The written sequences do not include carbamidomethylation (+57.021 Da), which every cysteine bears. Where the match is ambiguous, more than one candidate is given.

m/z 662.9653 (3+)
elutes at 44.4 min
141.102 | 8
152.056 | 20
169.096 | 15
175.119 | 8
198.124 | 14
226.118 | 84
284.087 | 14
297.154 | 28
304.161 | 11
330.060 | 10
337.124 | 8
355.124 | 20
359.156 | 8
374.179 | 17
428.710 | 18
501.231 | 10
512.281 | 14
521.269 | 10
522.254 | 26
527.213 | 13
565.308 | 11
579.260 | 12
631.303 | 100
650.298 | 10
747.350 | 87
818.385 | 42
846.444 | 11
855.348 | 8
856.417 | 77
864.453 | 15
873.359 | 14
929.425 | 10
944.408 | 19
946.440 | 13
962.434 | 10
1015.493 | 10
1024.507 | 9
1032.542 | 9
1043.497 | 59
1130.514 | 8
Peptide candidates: {"EGDAATEQAAPQAPASSEEK": "probable"}
Precursor error: -3.7 ppm; Intensity explained: 56%; Bonds covered: 8 of 19; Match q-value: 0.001; Measured neutral mass: 1985.874 Da; Order not shown by the fragments: G2-A9, S16-K20
What each peak is:
y5 579.260
y6 650.298
y7 747.350
y7^2 374.179
y8 818.385
y9 946.440
y10 1043.497
y10^2 522.254
y19^2 929.425
b9 873.359
b3-H2O 284.087
b4-H2O 355.124
b6-H2O 527.213
b9-H2O 855.348
int(AP-CO) 141.102
int(AP) 169.096
int(PQ-CO) 198.124
int(PQ) 226.118
int(APQ) 297.154
int(TEQ) 359.156

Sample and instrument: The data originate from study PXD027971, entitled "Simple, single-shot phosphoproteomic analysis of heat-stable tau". The study covers Macaca mulatta and Rattus norvegicus. Sample conditions: material: dorsolateral prefrontal cortex; time: 19.5 years of age; age group: aged, low tau phosphorylation; extract: heat-stable fraction, TiO2 phosphopeptide enrichment. Protein digestion was performed with trypsin. Run on Q Exactive.